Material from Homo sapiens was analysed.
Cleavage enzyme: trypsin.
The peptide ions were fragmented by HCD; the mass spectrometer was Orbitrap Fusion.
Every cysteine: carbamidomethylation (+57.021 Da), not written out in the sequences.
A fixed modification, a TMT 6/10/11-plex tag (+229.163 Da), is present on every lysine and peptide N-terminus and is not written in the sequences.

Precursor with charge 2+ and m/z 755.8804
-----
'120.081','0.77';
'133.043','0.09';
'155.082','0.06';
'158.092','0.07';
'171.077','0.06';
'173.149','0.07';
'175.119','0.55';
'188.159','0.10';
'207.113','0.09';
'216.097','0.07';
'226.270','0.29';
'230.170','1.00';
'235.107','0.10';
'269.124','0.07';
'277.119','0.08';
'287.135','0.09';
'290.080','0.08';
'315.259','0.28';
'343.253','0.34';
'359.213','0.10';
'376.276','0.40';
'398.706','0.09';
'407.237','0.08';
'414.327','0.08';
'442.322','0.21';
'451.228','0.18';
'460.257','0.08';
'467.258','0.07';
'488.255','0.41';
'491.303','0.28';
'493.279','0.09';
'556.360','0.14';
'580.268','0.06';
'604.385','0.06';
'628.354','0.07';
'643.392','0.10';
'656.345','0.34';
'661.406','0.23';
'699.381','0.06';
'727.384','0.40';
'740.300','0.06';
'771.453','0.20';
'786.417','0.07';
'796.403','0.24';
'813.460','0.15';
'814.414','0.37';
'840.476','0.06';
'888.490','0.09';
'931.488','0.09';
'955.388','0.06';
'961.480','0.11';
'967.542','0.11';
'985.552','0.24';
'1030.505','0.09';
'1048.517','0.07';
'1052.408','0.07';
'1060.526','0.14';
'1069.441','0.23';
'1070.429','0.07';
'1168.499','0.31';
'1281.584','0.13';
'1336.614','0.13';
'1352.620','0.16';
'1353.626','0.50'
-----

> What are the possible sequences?
LVNSQCEFER (0.99)

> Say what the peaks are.
y(1) at 175.119, y(3) at 451.228, y(4) at 580.268, y(5) at 740.300, y(7) at 955.388, y(8) at 1069.441, y(9) at 1168.499, b(1) at 343.253, b(2) at 442.322, b(3) at 556.360, b(4) at 643.392, b(5) at 771.453, b(6) at 931.488, b(7) at 1060.526, b(9) at 1336.614, y(1)-NH3 at 158.092, y(2)-NH3 at 287.135, y(8)-NH3 at 1052.408, a(1) at 315.259, a(2) at 414.327, Imm-F at 120.081, Imm-C(cam) at 133.043, cleaved tag at 230.170

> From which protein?
Bromodomain-containing protein 7 (BRD7, Q9NPI1), residues 333 to 342.

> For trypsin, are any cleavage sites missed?
Zero.

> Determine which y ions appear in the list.
y1, y3, y4, y5, y7, y8 and y9.

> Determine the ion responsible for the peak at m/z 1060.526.
m/z 1060.526 corresponds to b(7), i.e. the first 7 residues (LVNSQCE), charge 1+.